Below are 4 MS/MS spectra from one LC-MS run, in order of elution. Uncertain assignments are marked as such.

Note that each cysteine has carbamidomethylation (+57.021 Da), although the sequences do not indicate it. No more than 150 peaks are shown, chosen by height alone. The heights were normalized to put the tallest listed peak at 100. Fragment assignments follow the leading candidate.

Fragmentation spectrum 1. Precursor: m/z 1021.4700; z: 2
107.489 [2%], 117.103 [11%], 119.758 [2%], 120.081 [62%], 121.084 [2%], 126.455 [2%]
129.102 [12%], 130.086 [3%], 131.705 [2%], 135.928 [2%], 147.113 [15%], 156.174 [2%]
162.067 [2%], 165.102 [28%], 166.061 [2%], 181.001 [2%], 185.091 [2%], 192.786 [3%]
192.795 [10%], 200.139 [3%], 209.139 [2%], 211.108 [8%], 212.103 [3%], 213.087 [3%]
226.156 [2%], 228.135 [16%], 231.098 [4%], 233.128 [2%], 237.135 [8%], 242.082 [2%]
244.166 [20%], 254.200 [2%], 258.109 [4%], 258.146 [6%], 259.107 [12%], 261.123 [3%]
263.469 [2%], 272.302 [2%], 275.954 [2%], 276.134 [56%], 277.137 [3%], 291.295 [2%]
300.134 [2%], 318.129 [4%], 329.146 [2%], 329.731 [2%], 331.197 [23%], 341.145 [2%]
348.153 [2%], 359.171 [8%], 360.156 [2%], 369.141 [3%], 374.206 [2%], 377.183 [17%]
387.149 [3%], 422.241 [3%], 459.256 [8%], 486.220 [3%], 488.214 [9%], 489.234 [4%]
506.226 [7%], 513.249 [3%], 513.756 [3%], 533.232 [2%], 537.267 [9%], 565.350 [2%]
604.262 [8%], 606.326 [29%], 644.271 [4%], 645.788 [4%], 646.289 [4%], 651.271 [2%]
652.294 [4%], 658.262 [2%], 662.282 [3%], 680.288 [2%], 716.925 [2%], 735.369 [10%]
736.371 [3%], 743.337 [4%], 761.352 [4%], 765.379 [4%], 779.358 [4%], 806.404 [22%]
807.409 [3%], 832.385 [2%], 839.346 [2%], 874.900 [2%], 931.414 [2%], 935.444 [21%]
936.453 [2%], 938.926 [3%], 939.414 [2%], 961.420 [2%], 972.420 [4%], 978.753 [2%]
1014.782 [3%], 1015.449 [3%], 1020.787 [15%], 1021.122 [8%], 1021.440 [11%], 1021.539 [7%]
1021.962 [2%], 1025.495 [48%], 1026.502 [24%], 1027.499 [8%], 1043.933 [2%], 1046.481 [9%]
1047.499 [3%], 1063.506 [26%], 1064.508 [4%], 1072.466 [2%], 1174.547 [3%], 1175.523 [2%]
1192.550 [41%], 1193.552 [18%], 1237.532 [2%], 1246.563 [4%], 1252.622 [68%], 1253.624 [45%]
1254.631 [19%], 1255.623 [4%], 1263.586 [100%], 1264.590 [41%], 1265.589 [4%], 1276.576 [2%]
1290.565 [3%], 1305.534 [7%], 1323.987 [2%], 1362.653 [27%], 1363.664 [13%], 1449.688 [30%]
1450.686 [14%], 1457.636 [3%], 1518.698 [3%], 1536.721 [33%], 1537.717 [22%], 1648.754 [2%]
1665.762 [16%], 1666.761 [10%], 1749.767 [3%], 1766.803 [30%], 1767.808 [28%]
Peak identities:
120.081 → F immonium
121.084 → F immonium 13C
129.102 → y1-H2O
130.086 → y1-NH3
147.113 → y1
185.091 → int(SP)
213.087 → int(TE-H2O)
226.156 → y2-H2O
231.098 → int(TE)
244.166 → y2
258.109 → int(EQ)
258.146 → int(SVA)
259.107 → b2-NH3
276.134 → b2
277.137 → b2 13C
318.129 → int(TES)
329.146 → int(AEQ)
331.197 → y3
348.153 → int(AEF)
359.171 → b3-H2O
360.156 → b3-NH3
369.141 → int(EQE-H2O)
377.183 → b3
387.149 → int(EQE)
459.256 → y4
488.214 → b4-H2O
506.226 → b4
606.326 → y5
652.294 → a6
662.282 → b6-H2O
680.288 → b6
735.369 → y6
736.371 → y6 13C
761.352 → b7-H2O
779.358 → b7
806.404 → y7
807.409 → y7 13C
832.385 → b8-H2O
874.900 → y16-H2O^2
935.444 → y8
936.453 → y8 13C
938.926 → y17-H2O^2
961.420 → b9-H2O
1046.481 → y9-NH3
1063.506 → y9
1064.508 → y9 13C
1174.547 → y10-H2O
1175.523 → y10-NH3
1192.550 → y10
1193.552 → y10 13C
1246.563 → y11-NH3
1263.586 → y11
1264.590 → y11 13C
1265.589 → y11 13C2
1362.653 → y12
1363.664 → y12 13C
1449.688 → y13
1450.686 → y13 13C
1518.698 → y14-H2O
1536.721 → y14
1537.717 → y14 13C
1665.762 → y15
1666.761 → y15 13C
1766.803 → y16
1767.808 → y16 13C
Possible peptides:
* FQTESSVAEQEAEFQSPK (99%)
Mass error: -1.1 ppm

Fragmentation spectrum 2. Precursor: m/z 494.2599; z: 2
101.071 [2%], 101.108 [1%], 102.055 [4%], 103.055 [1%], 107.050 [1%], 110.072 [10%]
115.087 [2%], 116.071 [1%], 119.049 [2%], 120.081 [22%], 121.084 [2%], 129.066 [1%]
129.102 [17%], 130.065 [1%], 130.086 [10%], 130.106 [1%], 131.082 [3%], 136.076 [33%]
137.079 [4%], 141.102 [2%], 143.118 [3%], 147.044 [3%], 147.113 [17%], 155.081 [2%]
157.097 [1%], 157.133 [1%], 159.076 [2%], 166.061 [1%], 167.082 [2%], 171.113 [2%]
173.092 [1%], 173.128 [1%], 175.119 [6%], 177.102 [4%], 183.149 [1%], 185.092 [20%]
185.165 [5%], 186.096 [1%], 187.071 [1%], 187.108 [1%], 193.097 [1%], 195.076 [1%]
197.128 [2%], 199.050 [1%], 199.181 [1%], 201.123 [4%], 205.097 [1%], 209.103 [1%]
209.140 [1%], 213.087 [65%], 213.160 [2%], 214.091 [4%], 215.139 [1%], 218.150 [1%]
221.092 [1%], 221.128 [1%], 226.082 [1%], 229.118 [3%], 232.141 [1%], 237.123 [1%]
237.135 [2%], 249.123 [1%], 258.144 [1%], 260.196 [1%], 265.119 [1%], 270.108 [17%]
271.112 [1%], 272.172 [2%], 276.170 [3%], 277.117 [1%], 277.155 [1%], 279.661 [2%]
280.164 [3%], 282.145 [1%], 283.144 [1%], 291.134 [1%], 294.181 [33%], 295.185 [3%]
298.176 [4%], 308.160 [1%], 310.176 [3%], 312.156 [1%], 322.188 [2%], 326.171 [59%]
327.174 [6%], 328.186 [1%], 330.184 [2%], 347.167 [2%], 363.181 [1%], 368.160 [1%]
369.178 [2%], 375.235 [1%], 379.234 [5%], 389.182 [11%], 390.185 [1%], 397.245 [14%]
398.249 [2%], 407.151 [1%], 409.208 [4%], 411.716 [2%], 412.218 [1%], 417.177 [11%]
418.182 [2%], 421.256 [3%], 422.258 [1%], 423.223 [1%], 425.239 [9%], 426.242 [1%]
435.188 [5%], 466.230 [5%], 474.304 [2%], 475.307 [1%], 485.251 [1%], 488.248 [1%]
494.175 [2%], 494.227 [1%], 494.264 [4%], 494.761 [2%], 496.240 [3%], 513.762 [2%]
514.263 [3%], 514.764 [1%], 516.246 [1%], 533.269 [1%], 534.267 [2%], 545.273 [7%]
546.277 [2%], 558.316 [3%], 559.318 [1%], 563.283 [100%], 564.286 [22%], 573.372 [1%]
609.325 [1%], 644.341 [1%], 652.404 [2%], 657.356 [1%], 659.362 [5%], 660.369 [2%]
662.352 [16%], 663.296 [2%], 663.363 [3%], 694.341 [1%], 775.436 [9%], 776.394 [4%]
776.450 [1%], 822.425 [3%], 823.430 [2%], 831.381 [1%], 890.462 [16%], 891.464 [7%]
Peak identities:
101.108 → K immonium
120.081 → F immonium
121.084 → F immonium 13C
129.102 → y1-H2O
130.086 → y1-NH3
130.106 → y1-H2O 13C
147.113 → y1
155.081 → int(PG)
185.092 → a2
185.165 → int(LV-CO)
186.096 → a2 13C
195.076 → b2-H2O
197.128 → int(VP)
201.123 → int(DL-CO)
213.087 → b2
213.160 → int(LV)
214.091 → b2 13C
229.118 → int(DL)
270.108 → int(PGN[Deamidated])
271.112 → int(PGN[Deamidated]) 13C
276.170 → y2-H2O
277.155 → y2-NH3
282.145 → y5^2
294.181 → y2
295.185 → y2 13C
298.176 → a3
308.160 → b3-H2O
326.171 → b3
327.174 → b3 13C
328.186 → int(DLV)
369.178 → int(VPGN[Deamidated])
397.245 → a4
398.249 → a4 13C
409.208 → y3
417.177 → int(PGN[Deamidated]F)
418.182 → int(PGN[Deamidated]F) 13C
425.239 → b4
426.242 → b4 13C
466.230 → y4
485.251 → prec-H2O^2
494.264 → prec^2
494.761 → prec^2 13C
563.283 → y5
564.286 → y5 13C
662.352 → y6
694.341 → b7
775.436 → y7
890.462 → y8
891.464 → y8 13C
Possible peptides:
* PDLVPGN[Deamidated]FK (99%)
Mass error: -2.1 ppm

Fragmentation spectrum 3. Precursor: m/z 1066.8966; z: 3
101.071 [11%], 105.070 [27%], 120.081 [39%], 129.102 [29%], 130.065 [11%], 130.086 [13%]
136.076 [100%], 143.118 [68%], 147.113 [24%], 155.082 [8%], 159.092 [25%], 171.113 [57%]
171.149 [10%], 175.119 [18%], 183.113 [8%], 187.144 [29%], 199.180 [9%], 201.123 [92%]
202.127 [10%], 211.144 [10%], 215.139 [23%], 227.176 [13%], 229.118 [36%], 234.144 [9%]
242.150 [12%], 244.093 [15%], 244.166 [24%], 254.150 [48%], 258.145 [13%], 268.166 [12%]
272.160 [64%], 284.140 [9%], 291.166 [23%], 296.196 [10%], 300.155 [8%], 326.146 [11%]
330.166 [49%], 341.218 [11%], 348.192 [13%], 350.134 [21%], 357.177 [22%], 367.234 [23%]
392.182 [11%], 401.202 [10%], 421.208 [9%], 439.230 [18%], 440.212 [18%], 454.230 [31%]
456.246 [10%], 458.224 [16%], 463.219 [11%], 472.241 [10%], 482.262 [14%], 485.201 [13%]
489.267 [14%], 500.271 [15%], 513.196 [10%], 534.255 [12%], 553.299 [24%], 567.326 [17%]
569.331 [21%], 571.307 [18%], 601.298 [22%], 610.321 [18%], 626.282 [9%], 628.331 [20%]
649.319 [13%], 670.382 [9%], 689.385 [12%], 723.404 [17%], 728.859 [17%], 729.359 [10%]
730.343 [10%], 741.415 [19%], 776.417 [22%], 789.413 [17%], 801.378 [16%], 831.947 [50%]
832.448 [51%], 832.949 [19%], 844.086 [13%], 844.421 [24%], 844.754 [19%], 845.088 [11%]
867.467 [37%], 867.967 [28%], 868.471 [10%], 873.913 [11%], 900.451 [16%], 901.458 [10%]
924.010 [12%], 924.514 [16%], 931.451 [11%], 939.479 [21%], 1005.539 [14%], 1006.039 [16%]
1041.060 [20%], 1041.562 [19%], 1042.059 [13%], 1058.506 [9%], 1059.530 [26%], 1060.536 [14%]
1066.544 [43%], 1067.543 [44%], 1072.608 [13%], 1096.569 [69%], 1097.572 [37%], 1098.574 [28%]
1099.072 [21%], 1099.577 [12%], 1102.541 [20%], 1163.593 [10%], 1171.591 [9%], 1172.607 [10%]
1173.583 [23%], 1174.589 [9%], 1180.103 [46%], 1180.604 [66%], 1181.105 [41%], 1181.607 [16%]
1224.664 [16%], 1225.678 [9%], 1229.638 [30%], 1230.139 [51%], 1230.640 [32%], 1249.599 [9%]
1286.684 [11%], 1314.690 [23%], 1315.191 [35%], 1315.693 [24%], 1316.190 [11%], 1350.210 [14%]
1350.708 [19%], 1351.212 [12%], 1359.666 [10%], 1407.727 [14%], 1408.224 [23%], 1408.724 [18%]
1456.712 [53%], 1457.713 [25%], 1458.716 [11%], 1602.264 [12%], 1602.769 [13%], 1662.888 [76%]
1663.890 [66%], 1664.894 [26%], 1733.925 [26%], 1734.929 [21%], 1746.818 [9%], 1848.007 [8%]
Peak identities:
120.081 → F immonium
129.102 → y1-H2O
130.086 → y1-NH3
136.076 → Y immonium
143.118 → a2
147.113 → y1
171.113 → b2
183.113 → int(VT-H2O)
187.144 → int(TL-CO)
201.123 → int(VT)
202.127 → int(VT) 13C
215.139 → int(TL)
229.118 → int(LD)
234.144 → y2
242.150 → int(AGL)
244.093 → int(DAG)
244.166 → a3
254.150 → b3-H2O
272.160 → b3
291.166 → y3
296.196 → int(PVV)
300.155 → int(LDA)
326.146 → int(PNN)
330.166 → int(TLD)
341.218 → int(AGLV)
348.192 → int(AYL)
350.134 → int(YDA)
357.177 → int(LDAG)
367.234 → b4-H2O
401.202 → int(TLDA)
439.230 → int(PNNL)
454.230 → y4
463.219 → int(DAYL)
482.262 → b5-H2O
500.271 → b5
513.196 → int(YDAY)
553.299 → b6-H2O
567.326 → int(PNNLK)
571.307 → b6
601.298 → y5
610.321 → b7-H2O
628.331 → b7
723.404 → b8-H2O
730.343 → y6
741.415 → b8
801.378 → y7
831.947 → y15^2
832.448 → y15^2 13C
832.949 → y15^2 13C2
867.467 → y16^2
867.967 → y16^2 13C
868.471 → y16^2 13C2
900.451 → y8
901.458 → y8 13C
924.010 → y17^2
924.514 → y17^2 13C
1005.539 → y18^2
1006.039 → y18^2 13C
1041.060 → y19^2
1041.562 → y19^2 13C
1042.059 → y19^2 13C2
1096.569 → y10
1097.572 → y10 13C
1098.574 → y10 13C2
1099.577 → y10 13C3
1171.591 → b12-H2O
1180.103 → y21^2
1180.604 → y21^2 13C
1181.105 → y21^2 13C2
1181.607 → y21^2 13C3
1224.664 → y11
1229.638 → y22^2
1230.139 → y22^2 13C
1230.640 → y22^2 13C2
1314.690 → y24^2
1315.191 → y24^2 13C
1315.693 → y24^2 13C2
1316.190 → y24^2 13C3
1350.210 → y25^2
1350.708 → y25^2 13C
1351.212 → y25^2 13C2
1407.727 → y26^2
1408.224 → y26^2 13C
1408.724 → y26^2 13C2
1662.888 → y15
1663.890 → y15 13C
1664.894 → y15 13C2
1733.925 → y16
1734.929 → y16 13C
Possible peptides:
* AVTLDAGLVYDAYLAPNNLKPVVAEFYGSK (99%)
Mass error: +1.0 ppm

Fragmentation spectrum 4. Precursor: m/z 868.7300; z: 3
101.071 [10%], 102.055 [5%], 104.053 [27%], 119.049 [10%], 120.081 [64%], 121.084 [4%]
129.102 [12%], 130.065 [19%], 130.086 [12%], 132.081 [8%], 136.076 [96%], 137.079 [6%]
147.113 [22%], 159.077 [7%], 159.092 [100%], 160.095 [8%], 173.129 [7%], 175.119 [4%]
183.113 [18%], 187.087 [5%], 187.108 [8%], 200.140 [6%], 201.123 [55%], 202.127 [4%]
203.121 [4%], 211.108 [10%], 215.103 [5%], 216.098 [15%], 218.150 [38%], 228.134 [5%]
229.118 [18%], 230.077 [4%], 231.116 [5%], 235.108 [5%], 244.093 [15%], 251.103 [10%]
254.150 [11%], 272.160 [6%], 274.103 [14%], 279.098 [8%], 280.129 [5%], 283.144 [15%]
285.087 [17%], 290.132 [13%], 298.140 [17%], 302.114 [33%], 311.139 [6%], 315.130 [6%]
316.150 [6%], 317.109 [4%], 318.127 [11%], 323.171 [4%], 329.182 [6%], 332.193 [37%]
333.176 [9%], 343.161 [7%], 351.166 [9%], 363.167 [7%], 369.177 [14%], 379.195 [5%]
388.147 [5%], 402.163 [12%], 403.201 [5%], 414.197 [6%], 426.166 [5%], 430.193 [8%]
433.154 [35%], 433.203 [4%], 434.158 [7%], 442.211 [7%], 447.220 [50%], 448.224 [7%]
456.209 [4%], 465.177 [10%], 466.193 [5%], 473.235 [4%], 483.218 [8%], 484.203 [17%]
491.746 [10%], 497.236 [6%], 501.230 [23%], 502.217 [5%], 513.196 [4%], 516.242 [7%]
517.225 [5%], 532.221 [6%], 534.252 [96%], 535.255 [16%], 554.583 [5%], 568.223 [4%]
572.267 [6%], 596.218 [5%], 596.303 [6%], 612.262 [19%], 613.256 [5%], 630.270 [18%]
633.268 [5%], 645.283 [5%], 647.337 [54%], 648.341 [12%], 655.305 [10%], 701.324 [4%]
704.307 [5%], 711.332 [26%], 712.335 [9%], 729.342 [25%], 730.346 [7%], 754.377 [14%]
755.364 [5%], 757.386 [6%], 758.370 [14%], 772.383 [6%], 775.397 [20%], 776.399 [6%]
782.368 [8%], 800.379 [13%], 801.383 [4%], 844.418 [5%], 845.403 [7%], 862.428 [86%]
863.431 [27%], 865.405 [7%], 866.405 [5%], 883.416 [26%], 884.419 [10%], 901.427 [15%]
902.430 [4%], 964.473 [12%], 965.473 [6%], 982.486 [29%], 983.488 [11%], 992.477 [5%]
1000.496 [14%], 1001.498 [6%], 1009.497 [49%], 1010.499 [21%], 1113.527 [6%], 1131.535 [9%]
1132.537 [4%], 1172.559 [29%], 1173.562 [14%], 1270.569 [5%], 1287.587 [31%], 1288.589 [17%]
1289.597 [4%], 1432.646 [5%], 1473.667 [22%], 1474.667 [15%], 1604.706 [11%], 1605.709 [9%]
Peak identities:
101.071 → Q immonium
102.055 → a1
104.053 → M immonium
120.081 → F immonium
121.084 → F immonium 13C
129.102 → y1-H2O
130.086 → y1-NH3
136.076 → Y immonium
137.079 → Y immonium 13C
147.113 → y1
159.077 → int(SA)
159.092 → W immonium
160.095 → W immonium 13C
187.108 → int(VS)
200.140 → y2-H2O
201.123 → a2
202.127 → a2 13C
203.121 → int(VM-CO)
211.108 → b2-H2O
216.098 → int(SQ)
218.150 → y2
228.134 → int(QV)
229.118 → b2
230.077 → int(NN[Deamidated])
231.116 → int(VM)
235.108 → int(FS)
244.093 → int(DQ)
251.103 → int(DY-CO)
254.150 → int(VAT-H2O)
272.160 → int(VAT)
274.103 → int(SAD)
279.098 → int(DY)
283.144 → int(YF-CO)
290.132 → int(MW-CO)
298.140 → b3-H2O
302.114 → int(WD)
311.139 → int(YF)
315.130 → int(ADQ)
316.150 → b3
317.109 → int(SNN[Deamidated])
318.127 → int(MW)
329.182 → int(SQL)
333.176 → y3
343.161 → int(DQV)
363.167 → int(FSQ)
369.177 → b4-H2O
379.195 → y7-H2O^2
388.147 → int(SNN[Deamidated]A)
402.163 → int(SADQ)
403.201 → int(ATVM)
414.197 → int(ADQV)
426.166 → int(DYF)
430.193 → y4-NH3
433.154 → int(MWD)
434.158 → int(MWD) 13C
447.220 → y4
448.224 → y4 13C
465.177 → int(WDY)
484.203 → b5-H2O
502.217 → b5
513.196 → int(DYFS)
516.242 → y5-H2O
517.225 → y5-NH3
532.221 → int(VMWD)
534.252 → y5
535.255 → y5 13C
596.218 → int(MWDY)
612.262 → b6-H2O
630.270 → b6
647.337 → y6
648.341 → y6 13C
711.332 → b7-H2O
712.335 → b7-H2O 13C
729.342 → b7
730.346 → b7 13C
757.386 → y7-H2O
758.370 → y7-NH3
772.383 → a8
775.397 → y7
776.399 → y7 13C
782.368 → b8-H2O
800.379 → b8
801.383 → b8 13C
844.418 → y8-H2O
845.403 → y8-NH3
862.428 → y8
863.431 → y8 13C
883.416 → b9-H2O
884.419 → b9-H2O 13C
901.427 → b9
902.430 → b9 13C
982.486 → b10-H2O
983.488 → b10-H2O 13C
992.477 → y9-NH3
1000.496 → b10
1001.498 → b10 13C
1009.497 → y9
1010.499 → y9 13C
1113.527 → b11-H2O
1131.535 → b11
1132.537 → b11 13C
1172.559 → y10
1173.562 → y10 13C
1270.569 → y11-NH3
1287.587 → y11
1288.589 → y11 13C
1289.597 → y11 13C2
1432.646 → b13
1473.667 → y12
1474.667 → y12 13C
1604.706 → y13
1605.709 → y13 13C
Possible peptides:
* EVSADQVATVMWDYFSQLSNN[Deamidated]AK (70%)
* EVSADQVATVMWDYFSQLSN[Deamidated]NAK (20%)
Localization is not certain.

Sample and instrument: In terms of species, the sample is from Homo sapiens. Which fragmentation method? HCD.